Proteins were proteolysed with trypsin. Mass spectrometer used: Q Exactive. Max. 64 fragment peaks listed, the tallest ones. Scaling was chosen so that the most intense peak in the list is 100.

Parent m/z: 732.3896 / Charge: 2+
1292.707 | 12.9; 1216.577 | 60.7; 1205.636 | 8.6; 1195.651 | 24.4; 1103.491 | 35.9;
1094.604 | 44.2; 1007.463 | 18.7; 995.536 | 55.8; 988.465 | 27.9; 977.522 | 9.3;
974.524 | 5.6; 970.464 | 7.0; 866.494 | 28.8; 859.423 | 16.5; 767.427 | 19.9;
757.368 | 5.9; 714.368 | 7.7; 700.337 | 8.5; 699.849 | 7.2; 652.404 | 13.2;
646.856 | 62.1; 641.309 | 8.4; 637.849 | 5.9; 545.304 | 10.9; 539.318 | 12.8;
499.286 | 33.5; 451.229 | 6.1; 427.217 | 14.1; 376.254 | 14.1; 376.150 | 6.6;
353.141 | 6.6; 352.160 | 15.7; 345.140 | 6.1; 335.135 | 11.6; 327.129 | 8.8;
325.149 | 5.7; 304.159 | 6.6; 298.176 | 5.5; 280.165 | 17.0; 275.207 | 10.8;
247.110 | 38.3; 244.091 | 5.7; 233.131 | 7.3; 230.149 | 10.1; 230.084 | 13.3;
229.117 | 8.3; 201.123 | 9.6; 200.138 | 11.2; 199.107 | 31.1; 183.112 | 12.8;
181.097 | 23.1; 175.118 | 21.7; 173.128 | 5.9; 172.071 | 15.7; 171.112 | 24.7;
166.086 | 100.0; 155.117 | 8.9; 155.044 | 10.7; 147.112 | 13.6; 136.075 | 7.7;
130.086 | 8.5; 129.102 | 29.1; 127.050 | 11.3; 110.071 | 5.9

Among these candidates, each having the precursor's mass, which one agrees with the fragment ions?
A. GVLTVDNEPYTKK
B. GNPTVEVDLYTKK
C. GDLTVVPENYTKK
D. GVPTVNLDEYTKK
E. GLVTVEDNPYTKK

Candidate B, GNPTVEVDLYTKK. The b and y ions that match come to 4 for A, 13 for B, 4 for C, 4 for D and 6 for E.

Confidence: high
Annotated peaks: y1-H2O at 129.102 | y1-NH3 at 130.086 | imm Y at 136.075 | y1 at 147.112 | b2-NH3 at 155.044 | b2 at 172.071 | y2 at 275.207 | PTV-H2O internal at 280.165 | PTV internal at 298.176 | b4-H2O at 352.160 | b4-NH3 at 353.141 | y3 at 376.254 | PTVE internal at 427.217 | b5-H2O at 451.229 | y4 at 539.318 | y11-H2O 2+ at 637.849 | PTVEVD internal at 641.309 | y11 2+ at 646.856 | y5 at 652.404 | y6 at 767.427 | y7 at 866.494 | y8-H2O at 977.522 | y8 at 995.536 | y9 at 1094.604 | y10 at 1195.651 | y11 at 1292.707